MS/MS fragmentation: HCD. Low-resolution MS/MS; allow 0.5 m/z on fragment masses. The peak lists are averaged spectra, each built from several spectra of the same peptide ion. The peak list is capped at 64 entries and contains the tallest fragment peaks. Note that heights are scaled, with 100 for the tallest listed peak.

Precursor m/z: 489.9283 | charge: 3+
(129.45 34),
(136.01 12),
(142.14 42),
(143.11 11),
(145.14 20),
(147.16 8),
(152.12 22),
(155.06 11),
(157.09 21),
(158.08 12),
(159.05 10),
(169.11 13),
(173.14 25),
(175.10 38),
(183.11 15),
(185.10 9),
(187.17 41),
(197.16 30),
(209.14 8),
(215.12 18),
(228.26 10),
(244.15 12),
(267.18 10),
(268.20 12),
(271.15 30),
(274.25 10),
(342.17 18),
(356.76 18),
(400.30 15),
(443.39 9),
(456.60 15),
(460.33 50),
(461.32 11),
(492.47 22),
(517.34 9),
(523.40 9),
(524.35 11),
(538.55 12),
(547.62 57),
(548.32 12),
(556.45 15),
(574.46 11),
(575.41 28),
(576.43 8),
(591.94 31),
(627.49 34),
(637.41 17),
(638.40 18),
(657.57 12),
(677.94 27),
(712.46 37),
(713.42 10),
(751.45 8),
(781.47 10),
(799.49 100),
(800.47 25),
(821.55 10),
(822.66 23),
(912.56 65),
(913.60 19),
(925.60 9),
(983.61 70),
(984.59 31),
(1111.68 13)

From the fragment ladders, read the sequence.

The precursor is at m/z 489.9283, its charge is 3+, and its neutral mass is 1466.763 Da.

y ions in order from the C-terminus, measured from water plus a proton (19.018):
y1 175.10: +156.08 = R
y2 274.25: +99.15 = V
y3 460.33: +186.08 = W
y4 575.41: +115.08 = D
y5 712.46: +137.05 = H
y6 799.49: +87.03 = S
y7 912.56: +113.07 = L/I
y8 983.61: +71.05 = A
y9 1111.68: +128.07 = K/Q
Intact peptide (MH+) less the final y ion: 356.09 = residues not identified by this step

Partial sequence: {356.09}(K/Q)ALSHDWVR. Any L could be I.

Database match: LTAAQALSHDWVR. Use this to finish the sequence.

LTAA accounts for the 356.09 gap (calc. 356.206).
Total: 1466.763 Da calculated, 1466.763 Da from the precursor.

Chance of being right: 0.99
Labelled peaks: 175.10 = y_1 | 274.25 = y_2 | 460.33 = y_3 | 575.41 = y_4 | 712.46 = y_5 | 356.76 = y_5++ | 799.49 = y_6 | 400.30 = y_6++ | 912.56 = y_7 | 983.61 = y_8 | 492.47 = y_8++ | 1111.68 = y_9 | 591.94 = y_10++ | 627.49 = y_11++ | 677.94 = y_12++ | 215.12 = b_2 | 781.47 = y_6-H2O | 197.16 = b_2-H2O | 268.20 = b_3-H2O | 638.40 = b_12-H2O++ | 187.17 = a_2 | 556.45 = b_6 or y_9++ | 461.32 = y_3 isotope | 576.43 = y_4 isotope | 713.42 = y_5 isotope | 800.47 = y_6 isotope | 913.60 = y_7 isotope | 984.59 = y_8 isotope